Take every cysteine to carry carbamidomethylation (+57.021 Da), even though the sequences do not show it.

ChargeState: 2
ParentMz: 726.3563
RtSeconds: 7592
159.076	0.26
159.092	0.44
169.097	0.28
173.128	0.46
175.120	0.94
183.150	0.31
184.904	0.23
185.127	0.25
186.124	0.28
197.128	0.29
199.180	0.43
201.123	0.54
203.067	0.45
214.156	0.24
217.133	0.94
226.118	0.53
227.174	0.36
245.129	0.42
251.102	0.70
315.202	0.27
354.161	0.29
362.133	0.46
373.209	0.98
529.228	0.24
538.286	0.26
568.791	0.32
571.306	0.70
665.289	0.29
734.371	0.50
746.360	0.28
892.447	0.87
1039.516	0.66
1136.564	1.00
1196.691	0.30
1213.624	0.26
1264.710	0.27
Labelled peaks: {"373.21": "y3 +PEK", "571.31": "y5 +PT", "734.37": "y6 +Y", "892.45": "y8 +GT", "1039.52": "y9 +F", "1136.56": "y10 +P", "568.79": "y10++", "203.07": "b2 +SD"}
Call: SDLPFGTYPTPEK
P(correct): 99%
Molecular formula: C67H98N14O22; Theoretical neutral mass: 1450.6980 Da; Error: +0.0 ppm; Intensity explained: 34%; Cleavages seen: 7 of 12; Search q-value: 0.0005; Organism: Cupriavidus metallidurans; Cleavage: one end was not made by the enzyme; Order not fixed by the main ion series: S1-D2, G6-T7, P9-T10, P11-K13

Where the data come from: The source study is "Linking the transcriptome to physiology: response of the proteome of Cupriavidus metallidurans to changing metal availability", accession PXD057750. The specimen is from Cupriavidus metallidurans CH34. Sample conditions: medium: Tris-buffered mineral salt medium with sodium gluconate. Enzyme used for proteolysis: trypsin. Fragmentation by HCD; spectra measured on Orbitrap Exploris 480.